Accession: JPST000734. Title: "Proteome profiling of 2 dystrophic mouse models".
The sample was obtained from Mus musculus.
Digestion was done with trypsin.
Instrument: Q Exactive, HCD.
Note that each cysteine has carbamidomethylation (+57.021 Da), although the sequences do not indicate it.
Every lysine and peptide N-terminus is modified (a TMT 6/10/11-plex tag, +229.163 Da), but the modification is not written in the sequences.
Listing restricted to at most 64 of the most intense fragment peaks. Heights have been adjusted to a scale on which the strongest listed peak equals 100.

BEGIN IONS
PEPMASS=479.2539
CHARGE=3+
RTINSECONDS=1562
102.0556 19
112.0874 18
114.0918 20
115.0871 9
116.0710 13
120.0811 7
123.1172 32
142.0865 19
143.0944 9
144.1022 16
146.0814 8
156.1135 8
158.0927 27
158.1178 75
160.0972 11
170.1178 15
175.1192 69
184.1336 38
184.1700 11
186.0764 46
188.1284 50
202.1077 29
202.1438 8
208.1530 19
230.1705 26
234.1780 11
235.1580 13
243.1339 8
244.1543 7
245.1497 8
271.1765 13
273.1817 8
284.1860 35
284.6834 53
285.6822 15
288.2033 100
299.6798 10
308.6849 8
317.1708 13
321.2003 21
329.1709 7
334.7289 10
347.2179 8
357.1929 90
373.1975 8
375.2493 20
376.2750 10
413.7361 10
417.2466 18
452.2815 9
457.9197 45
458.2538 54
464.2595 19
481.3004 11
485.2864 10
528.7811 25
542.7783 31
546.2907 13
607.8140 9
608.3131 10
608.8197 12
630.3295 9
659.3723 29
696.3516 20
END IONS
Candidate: M(ox)REDLEELR
Certainty: almost certain, 99%
Mods: oxidation on M1 | Formula: C56[13C]4H103N16[15N]O21S | Calculated monoisotopic mass: 1434.7340 Da | Explained intensity: 31% | Cleavages seen: 5 of 8 | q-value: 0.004 | Protein: Cingulin-like protein 1 (Cgnl1, Q6AW69) | Protein positions: 643-651
Marked peaks:
102.0556 imm. E
112.0874 imm. R-NH3
158.0927 y1-NH3
175.1192 y1
230.1705 whole tag
271.1765 y2-NH3
288.2033 y2
417.2466 y3
457.9197 parent-CH4SO+++
458.2538 parent-CH4SO+++ iso1
546.2907 y4
659.3723 y5